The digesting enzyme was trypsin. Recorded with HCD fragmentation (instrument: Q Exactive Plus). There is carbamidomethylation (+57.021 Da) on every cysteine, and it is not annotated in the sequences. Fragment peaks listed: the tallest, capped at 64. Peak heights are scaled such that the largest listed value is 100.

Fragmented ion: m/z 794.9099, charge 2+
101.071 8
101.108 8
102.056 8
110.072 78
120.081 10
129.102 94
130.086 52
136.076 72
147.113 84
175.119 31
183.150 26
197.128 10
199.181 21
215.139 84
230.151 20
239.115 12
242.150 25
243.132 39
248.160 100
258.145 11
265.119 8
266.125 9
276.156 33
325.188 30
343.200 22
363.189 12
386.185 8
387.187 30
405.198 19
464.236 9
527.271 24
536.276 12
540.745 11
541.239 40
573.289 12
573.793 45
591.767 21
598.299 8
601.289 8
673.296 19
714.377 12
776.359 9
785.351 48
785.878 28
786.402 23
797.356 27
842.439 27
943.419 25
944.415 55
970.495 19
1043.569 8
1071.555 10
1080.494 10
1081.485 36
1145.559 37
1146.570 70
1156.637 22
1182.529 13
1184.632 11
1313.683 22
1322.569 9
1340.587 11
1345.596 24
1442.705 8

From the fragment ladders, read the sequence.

The 2+ precursor ion, m/z 794.9099, has neutral mass 1587.805 Da.

The y series is read from the C-terminus and starts from water plus a proton (19.018):
y1 147.113: +128.095 = K
y2 276.156: +129.043 = E
y3 405.198: +129.042 = E
Step from the last y ion to MH+: 1183.61 = residues left unassigned

Starting from a proton (1.007), the b series reads from the N-terminus:
b? 601.289: +600.282 = residues left unassigned
b? 714.377: +113.088 = L/I
b? 842.439: +128.062 = Q
b? 970.495: +128.056 = Q
b? 1071.555: +101.060 = T
b? 1184.632: +113.077 = L/I
b? 1313.683: +129.051 = E
(MH+ - H2O) less the final b ion: 257.12 = a gap that may be A + W, or E + K, or E + Q (this step gives no order)

Together the steps give [gap 600.282]LQQTLEEK, with each open stretch written as its mass. I and L are not distinguished.

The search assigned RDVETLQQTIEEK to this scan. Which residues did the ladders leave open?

600.282: RDVET, 600.287 by calculation
Total: 1587.810 Da calculated, 1587.805 Da from the precursor.

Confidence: high
Assignments:
- immonium Q, 101.071
- immonium K, 101.108
- immonium E, 102.056
- y1-18, 129.102
- y1-17, 130.086
- y1, 147.113
- y2-18, 258.145
- y2, 276.156
- TLQ-18 internal, 325.188
- TLQ internal, 343.200
- y3-18, 387.187
- y3, 405.198
- b9-18^2, 527.271
- b9^2, 536.276
- b5, 601.289
- b6, 714.377
- precursor-17^2, 786.402
- b7, 842.439
- b8, 970.495
- b9, 1071.555
- a10, 1156.637
- b10, 1184.632
- b11, 1313.683
- b12, 1442.705